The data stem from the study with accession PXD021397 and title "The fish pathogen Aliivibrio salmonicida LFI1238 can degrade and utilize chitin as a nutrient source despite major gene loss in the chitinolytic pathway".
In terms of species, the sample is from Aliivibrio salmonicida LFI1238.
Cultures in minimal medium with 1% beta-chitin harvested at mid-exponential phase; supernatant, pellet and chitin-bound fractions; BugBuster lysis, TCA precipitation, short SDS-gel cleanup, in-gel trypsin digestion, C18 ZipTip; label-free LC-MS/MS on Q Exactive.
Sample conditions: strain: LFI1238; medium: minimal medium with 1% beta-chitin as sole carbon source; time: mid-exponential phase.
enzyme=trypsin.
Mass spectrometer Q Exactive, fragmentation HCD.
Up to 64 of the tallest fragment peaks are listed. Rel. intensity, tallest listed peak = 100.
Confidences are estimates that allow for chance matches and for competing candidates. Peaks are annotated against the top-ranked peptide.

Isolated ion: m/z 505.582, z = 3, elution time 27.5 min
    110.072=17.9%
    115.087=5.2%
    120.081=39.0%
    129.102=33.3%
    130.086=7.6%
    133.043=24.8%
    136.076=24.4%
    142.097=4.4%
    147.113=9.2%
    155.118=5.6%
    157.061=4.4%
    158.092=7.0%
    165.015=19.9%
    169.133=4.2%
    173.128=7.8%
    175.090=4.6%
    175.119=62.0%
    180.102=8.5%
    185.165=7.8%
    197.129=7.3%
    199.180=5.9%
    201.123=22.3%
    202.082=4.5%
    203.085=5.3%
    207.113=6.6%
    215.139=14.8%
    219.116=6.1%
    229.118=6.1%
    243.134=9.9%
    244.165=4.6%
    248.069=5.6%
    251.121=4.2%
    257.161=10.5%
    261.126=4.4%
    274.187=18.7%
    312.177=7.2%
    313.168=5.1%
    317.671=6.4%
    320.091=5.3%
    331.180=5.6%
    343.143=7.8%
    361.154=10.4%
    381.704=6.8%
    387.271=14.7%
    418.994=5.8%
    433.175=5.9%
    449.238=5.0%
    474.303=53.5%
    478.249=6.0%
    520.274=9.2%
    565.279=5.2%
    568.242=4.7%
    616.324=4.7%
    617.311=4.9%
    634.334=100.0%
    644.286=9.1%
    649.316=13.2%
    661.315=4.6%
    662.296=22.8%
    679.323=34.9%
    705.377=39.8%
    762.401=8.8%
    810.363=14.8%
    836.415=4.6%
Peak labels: 175.119 [y(1)+], 274.187 [y(2)+], 387.271 [y(3)+], 474.303 [y(4)+], 634.334 [y(5)+], 317.671 [y(5)++], 705.377 [y(6)+], 836.415 [y(7)+], 331.180 [b(3)+], 478.249 [b(4)+], 565.279 [b(5)+], 679.323 [b(6)+], 810.363 [b(7)+], 158.092 [y(1)-NH3+], 257.161 [y(2)-NH3+], 616.324 [y(5)-H2O+], 617.311 [y(5)-NH3+], 313.168 [b(3)-H2O+], 661.315 [b(6)-H2O+], 662.296 [b(6)-NH3+], 173.128 [int SL-CO], 175.090 [int AM-CO], 201.123 [int SL], 202.082 [int SN], 203.085 [int AM], 248.069 [int C(cam)S], 343.143 [int C(cam)SL-H2O], 361.154 [int C(cam)SL], 120.081 [immonium F], 133.043 [immonium C(cam)]
Proposed peptide: KAMFSNMAC(cam)SLVR, firm
Molecular formula: C63H107N19O18S3; Calculated mass: 1513.7204 Da; Share of listed intensity explained: 65%; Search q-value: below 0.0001; Protein: Large ribosomal subunit protein bL17 (rplQ, B6EPV0); Position in protein: 18-30; Species: Aliivibrio salmonicida; Precursor neutral mass: 1513.724 Da; Stretches of unproven order: K1-M3